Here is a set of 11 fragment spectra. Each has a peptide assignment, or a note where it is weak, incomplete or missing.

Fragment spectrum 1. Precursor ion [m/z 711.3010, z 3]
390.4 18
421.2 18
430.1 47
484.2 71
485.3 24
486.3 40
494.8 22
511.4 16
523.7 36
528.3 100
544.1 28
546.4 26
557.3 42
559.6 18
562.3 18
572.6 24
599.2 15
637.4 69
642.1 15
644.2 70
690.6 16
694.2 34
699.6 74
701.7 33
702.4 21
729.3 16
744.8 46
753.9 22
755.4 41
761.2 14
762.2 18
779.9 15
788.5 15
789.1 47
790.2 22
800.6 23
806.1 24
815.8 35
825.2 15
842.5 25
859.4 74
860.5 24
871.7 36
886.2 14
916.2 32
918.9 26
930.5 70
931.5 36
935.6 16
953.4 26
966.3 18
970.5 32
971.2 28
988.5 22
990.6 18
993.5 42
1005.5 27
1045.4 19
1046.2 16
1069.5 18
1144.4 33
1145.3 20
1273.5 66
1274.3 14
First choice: SPVAEPFAMDVESQSS[+79.9663]DGAK (75%) / SPVAEPFAMDVESQS[+79.9663]SDGAK (15%)
These differ only in where the modification sits.
Peak labels (first sequence): {"y4": 390.4, "b5": 484.2, "b5 13C": 485.3, "y9++": 494.8, "b10++": 523.7, "y10++": 544.1, "y6-H3PO4": 546.4, "y5": 557.3, "b11++": 572.6, "b12++": 637.4, "y6": 644.2, "b14++": 744.8, "y8-H3PO4": 761.2, "b15++": 788.5, "y15++": 825.2, "y8": 859.4, "y8 13C": 860.5, "b16++": 871.7, "b9": 930.5, "b9 13C": 931.5, "y9": 988.5, "b19++": 993.5, "b10": 1045.4, "b10 13C": 1046.2, "b11": 1144.4, "b11 13C": 1145.3, "b12": 1273.5}

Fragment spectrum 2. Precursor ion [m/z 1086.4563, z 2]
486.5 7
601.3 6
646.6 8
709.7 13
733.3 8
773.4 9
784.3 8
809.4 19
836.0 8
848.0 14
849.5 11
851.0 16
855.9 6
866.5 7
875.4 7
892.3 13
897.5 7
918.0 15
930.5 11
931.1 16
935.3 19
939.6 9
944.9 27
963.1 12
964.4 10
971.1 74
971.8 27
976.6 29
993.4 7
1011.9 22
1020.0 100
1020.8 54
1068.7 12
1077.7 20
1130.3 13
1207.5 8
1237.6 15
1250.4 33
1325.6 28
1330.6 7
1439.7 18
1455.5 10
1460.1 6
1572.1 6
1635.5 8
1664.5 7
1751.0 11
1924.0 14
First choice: TM[+15.9949]RTM[+15.9949]DS[+79.9663]PAGGLQLDGNQAP (50%) / TM[+15.9949]RT[+79.9663]M[+15.9949]DSPAGGLQLDGNQAP (25%) / T[+79.9663]M[+15.9949]RTM[+15.9949]DSPAGGLQLDGNQAP (15%)
These differ only in where the modification sits.
Peak labels (first sequence): {"y5": 486.5, "y6": 601.3, "b7": 935.3, "b18++": 993.4, "b19-H2O++": 1020.0, "parent-H2O++": 1077.7, "y13": 1237.6, "b12": 1330.6, "y18": 1924.0}

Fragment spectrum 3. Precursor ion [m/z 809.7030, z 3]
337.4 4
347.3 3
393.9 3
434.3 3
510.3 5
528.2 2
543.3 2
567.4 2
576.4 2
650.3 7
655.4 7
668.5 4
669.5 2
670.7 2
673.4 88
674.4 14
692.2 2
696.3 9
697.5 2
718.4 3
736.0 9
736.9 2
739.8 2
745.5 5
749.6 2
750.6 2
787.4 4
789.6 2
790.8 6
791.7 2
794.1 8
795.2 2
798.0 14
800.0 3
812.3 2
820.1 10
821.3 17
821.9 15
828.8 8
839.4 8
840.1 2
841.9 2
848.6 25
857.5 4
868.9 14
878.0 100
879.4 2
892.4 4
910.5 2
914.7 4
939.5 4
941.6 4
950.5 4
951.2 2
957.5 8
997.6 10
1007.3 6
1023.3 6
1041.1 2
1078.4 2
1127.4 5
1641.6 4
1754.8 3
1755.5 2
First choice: AAGSGALGM[+15.9949]PGASS[+79.9663]TSGGGALPAASATR (35%) / AAGSGALGM[+15.9949]PGASSTS[+79.9663]GGGALPAASATR (30%) / AAGSGALGM[+15.9949]PGASST[+79.9663]SGGGALPAASATR (20%) / AAGSGALGM[+15.9949]PGAS[+79.9663]STSGGGALPAASATR (5%)
These differ only in where the modification sits.
Peak labels (first sequence): {"y7++": 337.4, "y3": 347.3, "y8++": 393.9, "y4": 434.3, "b7-H2O": 510.3, "b7": 528.2, "y7-H2O": 655.4, "y7": 673.4, "y7 13C": 674.4, "y15++": 692.2, "y16++": 736.0, "b20++": 821.3, "b21-H3PO4++": 828.8, "y9-H2O or y19-H2O++": 839.4, "y19++": 848.6, "y9": 857.5, "b21-H2O++": 868.9, "b21++": 878.0, "y10": 914.7, "b12-H2O": 939.5, "y21-H2O++": 941.6, "y21++": 950.5, "b12": 957.5, "b24++": 997.6, "y22++": 1007.3, "b25++": 1041.1, "b20": 1641.6, "b21": 1754.8}

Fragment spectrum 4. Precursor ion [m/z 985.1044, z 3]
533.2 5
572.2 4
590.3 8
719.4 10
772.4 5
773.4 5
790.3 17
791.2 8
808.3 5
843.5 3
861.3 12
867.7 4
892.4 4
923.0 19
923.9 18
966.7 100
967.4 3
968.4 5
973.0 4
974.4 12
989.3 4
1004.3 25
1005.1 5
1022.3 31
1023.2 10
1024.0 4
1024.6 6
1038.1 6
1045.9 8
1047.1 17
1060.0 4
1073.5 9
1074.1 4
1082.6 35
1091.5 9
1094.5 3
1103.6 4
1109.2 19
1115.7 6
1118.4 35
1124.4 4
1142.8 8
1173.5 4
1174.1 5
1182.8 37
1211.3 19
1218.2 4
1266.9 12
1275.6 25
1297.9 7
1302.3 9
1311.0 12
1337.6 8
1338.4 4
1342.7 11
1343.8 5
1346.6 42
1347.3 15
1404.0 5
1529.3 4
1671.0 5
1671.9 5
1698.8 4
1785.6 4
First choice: TS[+79.9663]LTS[+79.9663]VDSASPSPAYELLLAAEGEAADK (30%) / TSLT[+79.9663]S[+79.9663]VDSASPSPAYELLLAAEGEAADK (15%) / TS[+79.9663]LT[+79.9663]SVDSASPSPAYELLLAAEGEAADK (10%) / T[+79.9663]SLTS[+79.9663]VDSASPSPAYELLLAAEGEAADK (10%)
These differ only in where the modification sits.
Peak labels (first sequence): {"y5": 533.2, "y6-H2O": 572.2, "y6": 590.3, "y7": 719.4, "y8": 790.3, "y8 13C": 791.2, "y9": 861.3, "y18++": 923.0, "y19++": 966.7, "y10": 974.4, "b9-H2O": 1004.3, "b9-H2O 13C": 1005.1, "b9": 1022.3, "b9 13C": 1023.2, "y21++": 1045.9, "b19++": 1047.1, "b20-H2O++": 1073.5, "b20++": 1082.6, "b10": 1109.2, "b21++": 1118.4, "b22-H2O++": 1173.5, "b22++": 1182.8, "b23++": 1211.3, "b24++": 1275.6, "b25++": 1311.0, "b26-H2O++": 1337.6, "b26++": 1346.6, "b27++": 1404.0}

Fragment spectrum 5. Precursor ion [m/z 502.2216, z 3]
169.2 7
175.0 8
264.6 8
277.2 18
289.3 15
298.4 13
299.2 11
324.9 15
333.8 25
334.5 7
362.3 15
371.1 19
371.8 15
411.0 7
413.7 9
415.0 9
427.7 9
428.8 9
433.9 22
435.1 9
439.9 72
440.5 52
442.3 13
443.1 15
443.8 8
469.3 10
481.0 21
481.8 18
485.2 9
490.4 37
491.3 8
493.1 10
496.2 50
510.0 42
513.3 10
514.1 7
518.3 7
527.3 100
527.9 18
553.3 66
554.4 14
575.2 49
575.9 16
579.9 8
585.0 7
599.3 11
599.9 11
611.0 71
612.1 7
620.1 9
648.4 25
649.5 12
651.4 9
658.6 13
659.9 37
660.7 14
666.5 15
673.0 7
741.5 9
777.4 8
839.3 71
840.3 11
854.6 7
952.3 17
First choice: APAMAS[+79.9663]TELTYNR (90%) / APAMAST[+79.9663]ELTYNR (10%)
These differ only in where the modification sits.
Calculated monoisotopic mass: 1503.6429 Da; Error: +0.1 ppm; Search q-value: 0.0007
Peak labels (first sequence): {"b2": 169.2, "y1": 175.0, "y4++": 277.2, "y2": 289.3, "y5++": 333.8, "b4 or b8-H3PO4++": 371.1, "b8-H2O++": 411.0, "b9-H3PO4++": 427.7, "b5": 442.3, "parent-H2O+++": 496.2, "b10-H2O++": 518.3, "b10++": 527.3, "y4": 553.3, "y4 13C": 554.4, "b11-H2O++": 599.9, "y5-H2O": 648.4, "y5-H2O 13C": 649.5, "y5": 666.5, "b8": 839.3, "b8 13C": 840.3, "b9-H3PO4": 854.6, "b9": 952.3}

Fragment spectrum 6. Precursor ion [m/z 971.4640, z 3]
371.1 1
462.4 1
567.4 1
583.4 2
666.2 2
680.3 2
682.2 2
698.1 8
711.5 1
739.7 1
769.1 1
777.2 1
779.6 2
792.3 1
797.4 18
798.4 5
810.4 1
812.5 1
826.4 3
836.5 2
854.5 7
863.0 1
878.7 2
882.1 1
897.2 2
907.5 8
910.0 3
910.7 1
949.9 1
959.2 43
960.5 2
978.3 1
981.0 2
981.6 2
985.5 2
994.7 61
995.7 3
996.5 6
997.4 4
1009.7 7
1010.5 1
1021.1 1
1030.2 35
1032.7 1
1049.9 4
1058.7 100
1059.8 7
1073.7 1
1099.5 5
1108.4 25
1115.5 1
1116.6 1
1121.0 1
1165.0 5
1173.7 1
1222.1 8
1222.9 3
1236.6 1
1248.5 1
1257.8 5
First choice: AVDLADLVGAAPAELTAASSKLS[+79.9663]AGS[+79.9663]GPGR (40%) / AVDLADLVGAAPAELTAASS[+79.9663]KLSAGS[+79.9663]GPGR (15%) / AVDLADLVGAAPAELTAAS[+79.9663]SKLSAGS[+79.9663]GPGR (15%) / AVDLADLVGAAPAELTAAS[+79.9663]SKLS[+79.9663]AGSGPGR (5%)
These differ only in where the modification sits.
Peak labels (first sequence): {"b7-H2O": 680.3, "b8": 797.4, "b8 13C": 798.4, "b9": 854.5, "b10-H2O": 907.5, "y19-H3PO4++": 910.0, "y19++": 959.2, "y20++": 994.7, "b11": 996.5, "b11 13C": 997.4, "y22-H3PO4++": 1009.7, "y21++": 1030.2, "y22++": 1058.7, "y23++": 1108.4, "y24++": 1165.0, "y25++": 1222.1, "y13-H3PO4": 1236.6, "y26++": 1257.8}

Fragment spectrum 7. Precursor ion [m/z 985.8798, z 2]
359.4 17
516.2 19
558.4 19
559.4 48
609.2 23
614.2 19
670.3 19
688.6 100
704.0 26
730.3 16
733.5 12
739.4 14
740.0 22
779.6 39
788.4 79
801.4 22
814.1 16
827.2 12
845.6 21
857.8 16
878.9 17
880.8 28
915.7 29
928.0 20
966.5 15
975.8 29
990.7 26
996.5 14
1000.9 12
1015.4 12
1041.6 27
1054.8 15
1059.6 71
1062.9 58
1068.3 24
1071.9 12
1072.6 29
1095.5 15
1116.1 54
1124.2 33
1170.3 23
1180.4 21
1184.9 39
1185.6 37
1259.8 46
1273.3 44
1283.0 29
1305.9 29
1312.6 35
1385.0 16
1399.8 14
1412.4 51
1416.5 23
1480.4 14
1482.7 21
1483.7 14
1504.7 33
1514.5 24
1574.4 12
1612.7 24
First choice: DLS[+79.9663]AM[+15.9949]S[+79.9663]MEELEAELAR (95%)
Calculated monoisotopic mass: 1969.7451 Da; Error: -0.0 ppm; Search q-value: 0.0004
Peak labels: {"y3": 359.4, "b5-H3PO4": 516.2, "y5": 559.4, "b5": 614.2, "y6-H2O or y11-H2O++": 670.3, "y6": 688.6, "y12-H3PO4++": 704.0, "y13-H3PO4++": 739.4, "y13-H2O++": 779.6, "y13++": 788.4, "y7": 801.4, "y9-H2O or b8": 1041.6, "y9": 1059.6, "b9-H3PO4": 1072.6, "b9": 1170.3, "b10-H3PO4": 1185.6, "y11-H3PO4": 1259.8, "b11": 1412.4, "y12": 1504.7, "b13-H3PO4": 1514.5, "b13": 1612.7}

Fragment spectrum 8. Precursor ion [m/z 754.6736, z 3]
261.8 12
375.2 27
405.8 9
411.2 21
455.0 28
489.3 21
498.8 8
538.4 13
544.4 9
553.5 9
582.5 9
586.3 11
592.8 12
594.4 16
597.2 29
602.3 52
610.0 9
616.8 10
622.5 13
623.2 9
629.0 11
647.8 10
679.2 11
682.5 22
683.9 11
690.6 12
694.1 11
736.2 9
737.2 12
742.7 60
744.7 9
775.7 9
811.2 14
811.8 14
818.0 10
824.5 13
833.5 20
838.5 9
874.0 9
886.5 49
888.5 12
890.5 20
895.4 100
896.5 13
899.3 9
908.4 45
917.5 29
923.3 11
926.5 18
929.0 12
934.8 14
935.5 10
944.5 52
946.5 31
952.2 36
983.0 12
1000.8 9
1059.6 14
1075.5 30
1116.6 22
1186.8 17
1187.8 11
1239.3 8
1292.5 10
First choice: FNLPDSSGGALQS[+79.9663]PTLSVS[+79.9663]PK (95%)
Calculated monoisotopic mass: 2261.0018 Da; Error: -1.3 ppm; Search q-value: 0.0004
Peak labels: {"b3": 375.2, "y3": 411.2, "y8++": 455.0, "y9++": 538.4, "b12++": 594.4, "y5": 597.2, "y10++": 602.3, "y11-H3PO4++": 610.0, "b13-H3PO4++": 629.0, "b16-H2O++": 824.5, "b16++": 833.5, "y16++": 838.5, "y8-H2O": 890.5, "y18-H3PO4++ or y17++": 895.4, "y8": 908.4, "b18-H2O++": 917.5, "b18++": 926.5, "y18++": 944.5, "b10": 946.5, "y19-H3PO4++": 952.2, "y19++ or b19-H2O++": 1000.8, "b11": 1059.6, "y9": 1075.5}

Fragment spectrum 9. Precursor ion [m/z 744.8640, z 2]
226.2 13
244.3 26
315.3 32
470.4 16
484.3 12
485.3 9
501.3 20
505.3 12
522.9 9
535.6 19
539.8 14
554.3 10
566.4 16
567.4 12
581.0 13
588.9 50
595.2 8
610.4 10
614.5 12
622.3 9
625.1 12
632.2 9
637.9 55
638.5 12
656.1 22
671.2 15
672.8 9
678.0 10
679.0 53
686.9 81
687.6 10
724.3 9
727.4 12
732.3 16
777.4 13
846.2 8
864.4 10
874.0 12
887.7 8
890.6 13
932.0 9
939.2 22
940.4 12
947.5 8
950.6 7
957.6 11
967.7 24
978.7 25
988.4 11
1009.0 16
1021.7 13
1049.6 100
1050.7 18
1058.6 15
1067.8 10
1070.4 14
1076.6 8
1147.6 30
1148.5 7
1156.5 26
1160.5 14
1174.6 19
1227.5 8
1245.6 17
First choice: TLS[+79.9663]RGS[+79.9663]ILSVAPK (98%)
Calculated monoisotopic mass: 1487.7150 Da; Error: -1.1 ppm
Peak labels: {"y2-H2O": 226.2, "y2": 244.3, "y3": 315.3, "y5": 501.3, "y10++": 554.3, "y11-H3PO4++": 588.9, "b5": 595.2, "y6": 614.5, "y11++": 637.9, "y7": 727.4, "b7-H3PO4": 777.4, "b8": 988.4, "b10-H3PO4": 1076.6, "b11-H3PO4": 1147.6, "b11-H3PO4 13C": 1148.5, "b10-H2O": 1156.5, "b10": 1174.6, "b11-H2O": 1227.5, "b11": 1245.6}

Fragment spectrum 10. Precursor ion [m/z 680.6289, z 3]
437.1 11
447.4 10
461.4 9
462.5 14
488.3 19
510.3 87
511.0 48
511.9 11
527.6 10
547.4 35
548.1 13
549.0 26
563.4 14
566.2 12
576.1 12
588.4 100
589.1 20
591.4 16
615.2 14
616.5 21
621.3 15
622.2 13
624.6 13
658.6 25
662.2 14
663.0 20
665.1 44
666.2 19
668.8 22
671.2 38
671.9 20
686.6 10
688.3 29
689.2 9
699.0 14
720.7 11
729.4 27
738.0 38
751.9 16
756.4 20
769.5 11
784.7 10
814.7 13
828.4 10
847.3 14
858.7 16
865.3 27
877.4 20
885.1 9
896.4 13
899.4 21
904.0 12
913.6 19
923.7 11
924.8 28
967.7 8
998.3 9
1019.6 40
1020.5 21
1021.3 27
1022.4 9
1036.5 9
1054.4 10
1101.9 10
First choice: [-17.0265]-QAS[+79.9663]SEVSLRPTSS[+79.9663]VFSSK (20%) / [-17.0265]-QAS[+79.9663]SEVSLRPTSSVFS[+79.9663]SK (15%) / [-17.0265]-QAS[+79.9663]SEVSLRPTS[+79.9663]SVFSSK (15%) / [-17.0265]-QAS[+79.9663]SEVSLRPTSSVFSS[+79.9663]K (10%)
These differ only in where the modification sits.
Peak labels (first sequence): {"b4": 437.1, "b9-H3PO4++": 462.5, "y9++": 510.3, "y10++": 588.4, "b6": 665.1, "b6 13C": 666.2, "y12++ or b13-H3PO4++": 688.3, "y13++ or b14-H3PO4++": 738.0, "b8-H2O": 847.3, "b8": 865.3, "b16++": 904.0, "y9": 1019.6, "y9 13C": 1020.5, "b9": 1021.3, "b9 13C": 1022.4}

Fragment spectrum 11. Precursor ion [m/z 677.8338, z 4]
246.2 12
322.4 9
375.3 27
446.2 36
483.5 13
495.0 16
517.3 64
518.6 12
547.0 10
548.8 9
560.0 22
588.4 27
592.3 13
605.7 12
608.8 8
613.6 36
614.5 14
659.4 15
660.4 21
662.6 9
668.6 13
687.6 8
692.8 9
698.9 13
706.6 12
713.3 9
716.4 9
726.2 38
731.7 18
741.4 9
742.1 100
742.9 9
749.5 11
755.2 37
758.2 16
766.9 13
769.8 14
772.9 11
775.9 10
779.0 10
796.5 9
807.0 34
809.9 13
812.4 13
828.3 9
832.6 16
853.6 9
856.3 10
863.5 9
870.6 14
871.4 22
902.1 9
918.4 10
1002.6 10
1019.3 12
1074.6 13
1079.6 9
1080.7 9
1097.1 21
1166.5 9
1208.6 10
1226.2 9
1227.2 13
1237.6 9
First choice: S[+79.9663]LTTSGSAALQEPGAVLSAAEVAAAEAR (25%) / SLTTSGS[+79.9663]AALQEPGAVLSAAEVAAAEAR (20%) / SLTTS[+79.9663]GSAALQEPGAVLSAAEVAAAEAR (15%) / SLTT[+79.9663]SGSAALQEPGAVLSAAEVAAAEAR (10%)
These differ only in where the modification sits.
Peak labels (first sequence): {"y2": 246.2, "y3": 375.3, "y4": 446.2, "y5": 517.3, "y6": 588.4, "b15++": 726.2, "y16++": 742.1, "b16++": 775.9, "b17++": 832.6, "b9": 856.3, "y18++ or y9-NH3": 870.6, "b10-H3PO4": 871.4, "b21-H2O++": 1002.6, "b11-H2O": 1079.6, "b12-H2O": 1208.6}

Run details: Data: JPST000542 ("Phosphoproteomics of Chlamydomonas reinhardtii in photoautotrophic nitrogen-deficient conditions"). The protease here was trypsin. Acquisition was done on LTQ Orbitrap. Low-resolution MS/MS; allow 0.5 m/z on fragment masses.